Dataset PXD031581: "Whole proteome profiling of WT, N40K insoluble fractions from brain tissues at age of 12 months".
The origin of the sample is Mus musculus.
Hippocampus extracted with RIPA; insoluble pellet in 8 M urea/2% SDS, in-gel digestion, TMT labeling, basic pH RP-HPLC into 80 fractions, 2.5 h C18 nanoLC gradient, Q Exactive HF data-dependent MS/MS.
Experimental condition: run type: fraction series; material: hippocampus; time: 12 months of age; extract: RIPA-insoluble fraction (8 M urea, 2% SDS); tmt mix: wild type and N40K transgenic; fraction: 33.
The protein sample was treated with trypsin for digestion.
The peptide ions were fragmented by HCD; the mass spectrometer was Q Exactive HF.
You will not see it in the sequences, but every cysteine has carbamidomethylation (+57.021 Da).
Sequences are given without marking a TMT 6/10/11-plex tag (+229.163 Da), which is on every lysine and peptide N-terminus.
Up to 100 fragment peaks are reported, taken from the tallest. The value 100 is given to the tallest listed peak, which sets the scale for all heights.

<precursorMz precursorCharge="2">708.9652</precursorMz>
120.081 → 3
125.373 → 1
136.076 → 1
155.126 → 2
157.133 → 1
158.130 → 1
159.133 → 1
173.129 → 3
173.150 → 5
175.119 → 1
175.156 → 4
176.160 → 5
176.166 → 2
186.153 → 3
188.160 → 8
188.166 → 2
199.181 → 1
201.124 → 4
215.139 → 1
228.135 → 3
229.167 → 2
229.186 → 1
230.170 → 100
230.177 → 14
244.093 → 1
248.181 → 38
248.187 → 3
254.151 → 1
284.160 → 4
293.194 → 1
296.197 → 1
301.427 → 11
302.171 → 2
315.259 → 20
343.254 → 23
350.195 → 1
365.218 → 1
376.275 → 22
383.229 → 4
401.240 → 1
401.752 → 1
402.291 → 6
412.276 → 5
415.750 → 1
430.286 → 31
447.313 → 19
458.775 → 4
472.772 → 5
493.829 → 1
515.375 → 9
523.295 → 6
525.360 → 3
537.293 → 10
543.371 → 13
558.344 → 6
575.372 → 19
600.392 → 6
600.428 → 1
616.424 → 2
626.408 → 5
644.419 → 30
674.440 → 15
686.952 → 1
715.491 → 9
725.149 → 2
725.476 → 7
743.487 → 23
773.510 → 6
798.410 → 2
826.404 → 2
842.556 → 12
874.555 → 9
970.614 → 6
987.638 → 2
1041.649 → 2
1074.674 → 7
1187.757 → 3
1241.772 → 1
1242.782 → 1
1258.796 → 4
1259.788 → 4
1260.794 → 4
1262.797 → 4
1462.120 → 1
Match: LSITVVQAK (confidence 0.99)
Molecular formula: C59[13C]8H119N13[15N]2O17; Bonds covered: 8 of 8; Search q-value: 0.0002; Protein: Toll-interacting protein (Tollip, Q9QZ06); Position in protein: 55-63; Species: Mus musculus; Order not shown by the fragments: none
Peak labels: tag ion = 230.170, b(2) = 430.286, b(4) = 644.419, b(5) = 743.487, b(1) = 343.254, y(1) = 376.275, a(1) = 315.259, y(2) = 447.313, y(3) = 575.372, y(4) = 674.440, b(3) = 543.371, b(6) = 842.556, a(3) = 515.375, a(5) = 715.491, y(6) = 874.555, b(5)-18 = 725.476, y(8) = 1074.674, a(2) = 402.291, b(7) = 970.614, y(5) = 773.510, y(3)-17 = 558.344, b(4)-18 = 626.408, b(2)-18 = 412.276, internal-SI = 201.124, internal-SIT-18 = 284.160, internal-VQ = 228.135, internal-SI-28 = 173.129, b(3)-18 = 525.360, y(7) = 987.638, b(8) = 1041.649, internal-SIT = 302.171, a(4) = 616.424, internal-IT = 215.139, internal-SITV = 401.240